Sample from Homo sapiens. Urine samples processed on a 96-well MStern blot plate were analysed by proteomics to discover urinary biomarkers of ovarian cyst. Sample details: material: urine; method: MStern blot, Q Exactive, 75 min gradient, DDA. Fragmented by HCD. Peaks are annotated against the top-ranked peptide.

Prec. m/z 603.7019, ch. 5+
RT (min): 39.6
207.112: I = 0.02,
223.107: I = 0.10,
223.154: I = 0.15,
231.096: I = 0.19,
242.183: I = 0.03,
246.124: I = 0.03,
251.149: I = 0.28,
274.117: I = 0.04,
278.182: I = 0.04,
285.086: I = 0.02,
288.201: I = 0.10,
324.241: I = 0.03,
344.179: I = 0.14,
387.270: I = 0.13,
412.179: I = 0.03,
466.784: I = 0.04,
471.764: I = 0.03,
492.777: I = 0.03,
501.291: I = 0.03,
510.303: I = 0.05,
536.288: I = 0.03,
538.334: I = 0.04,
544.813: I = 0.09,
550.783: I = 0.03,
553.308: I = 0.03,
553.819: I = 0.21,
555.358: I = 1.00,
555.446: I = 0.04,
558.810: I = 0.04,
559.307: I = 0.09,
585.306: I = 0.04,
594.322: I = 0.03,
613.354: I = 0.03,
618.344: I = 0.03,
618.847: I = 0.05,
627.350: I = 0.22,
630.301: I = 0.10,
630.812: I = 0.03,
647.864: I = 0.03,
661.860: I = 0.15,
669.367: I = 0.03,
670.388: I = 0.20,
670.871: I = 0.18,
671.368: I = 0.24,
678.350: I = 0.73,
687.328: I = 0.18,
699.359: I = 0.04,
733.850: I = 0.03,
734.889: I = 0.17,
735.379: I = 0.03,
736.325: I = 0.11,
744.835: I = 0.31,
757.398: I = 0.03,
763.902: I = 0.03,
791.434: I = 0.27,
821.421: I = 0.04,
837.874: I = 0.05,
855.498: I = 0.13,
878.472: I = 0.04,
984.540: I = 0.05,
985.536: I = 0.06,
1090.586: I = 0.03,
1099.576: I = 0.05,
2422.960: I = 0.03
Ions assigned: a2 = 223.154, LK internal = 242.183, SW-CO internal = 246.124, b2 = 251.149, SW internal = 274.117, y5 2+ = 278.182, y2 = 288.201, y3 = 387.270, b8 2+ = 466.784, y9 2+ = 492.777, b9-H2O 2+ = 501.291, b9 2+ = 510.303, y5-NH3 = 538.334, b10-H2O 2+ = 544.813, b10 2+ = 553.819, y5 = 555.358, b11-H2O 2+ = 618.344, b11-H2O 2+ isotope = 618.847, b11 2+ = 627.350, y11 2+ = 630.301, b12-H2O 2+ = 661.860, y6 = 670.388, b12 2+ = 670.871, b12 2+ isotope = 671.368, y12 2+ = 687.328, y13-NH3 2+ = 736.325, y13 2+ = 744.835, b13 2+ = 763.902, b14 2+ = 821.421, y14 2+ = 837.874, y8 = 855.498, y9 = 984.540, y9 isotope = 985.536, y10 = 1099.576
Leading candidate: HLKKPSQLSSFSWDNC[Carbamidomethyl]DEGKDPAVIR (confidence 0.99)
Chemical formula: C131H204N38O42S | Theoretical neutral mass: 3013.4716 Da | Error: +0.5 ppm | Cleavages seen: 16 of 25 | Species: Homo sapiens | Precursor neutral mass: 3013.473 Da | Order taken from the database: H1-L2, K3-L8, G19-K20, P22-A23, I25-R26